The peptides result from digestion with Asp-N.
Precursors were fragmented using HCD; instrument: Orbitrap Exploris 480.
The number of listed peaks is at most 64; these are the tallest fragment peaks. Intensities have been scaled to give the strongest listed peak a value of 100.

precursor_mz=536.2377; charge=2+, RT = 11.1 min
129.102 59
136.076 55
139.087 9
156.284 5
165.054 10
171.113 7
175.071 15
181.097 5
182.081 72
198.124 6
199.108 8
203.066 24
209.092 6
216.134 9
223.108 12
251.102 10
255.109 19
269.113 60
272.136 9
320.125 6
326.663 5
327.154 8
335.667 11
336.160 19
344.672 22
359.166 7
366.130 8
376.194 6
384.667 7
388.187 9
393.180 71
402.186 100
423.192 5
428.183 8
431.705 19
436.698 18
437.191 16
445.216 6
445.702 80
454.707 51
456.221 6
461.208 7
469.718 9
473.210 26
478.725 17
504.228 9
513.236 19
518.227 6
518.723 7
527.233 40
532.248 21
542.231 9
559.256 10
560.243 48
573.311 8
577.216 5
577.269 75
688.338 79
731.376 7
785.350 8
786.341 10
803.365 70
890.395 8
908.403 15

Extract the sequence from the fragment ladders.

Precursor neutral mass is 1070.461 Da (m/z 536.2377, charge state 2+).

Reading from the N-terminal end, the b series starts at a proton (1.007):
b2 272.136: +271.129 = tentatively D + R, order unknown
b3 359.166: +87.030 = S
b4 473.210: +114.044 = N
b5 560.243: +87.033 = S
b6 688.338: +128.095 = K
b7 803.365: +115.027 = D
b8 890.395: +87.030 = S
Taking water and the last b ion from MH+ leaves 163.06 = Y

From these steps alone: [271.129]SNSKDSY.

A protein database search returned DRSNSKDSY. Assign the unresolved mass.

271.129 Da is DR, whose residues add up to 271.128.
The whole peptide comes to 1070.463 Da, against 1070.461 measured.

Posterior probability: 0.99
Assignments: 136.076 is imm. Y; 175.071 is internal DS-CO; 182.081 is y1; 198.124 is internal SK-H2O; 203.066 is internal DS; 216.134 is internal SK; 251.102 is y2-H2O; 255.109 is b2-NH3; 269.113 is y2; 272.136 is b2; 335.667 is b6-H2O++; 336.160 is b6-NH3++; 344.672 is b6++; 359.166 is b3; 366.130 is y3-H2O; 393.180 is b7-H2O++; 402.186 is b7++; 436.698 is b8-H2O++; 437.191 is b8-NH3++; 445.216 is a4; 445.702 is b8++; 469.718 is y8-H2O++; 473.210 is b4; 478.725 is y8++; 527.233 is prec-H2O++; 532.248 is a5; 542.231 is b5-H2O; 560.243 is b5; 688.338 is b6; 785.350 is b7-H2O; 786.341 is b7-NH3; 803.365 is b7; 890.395 is b8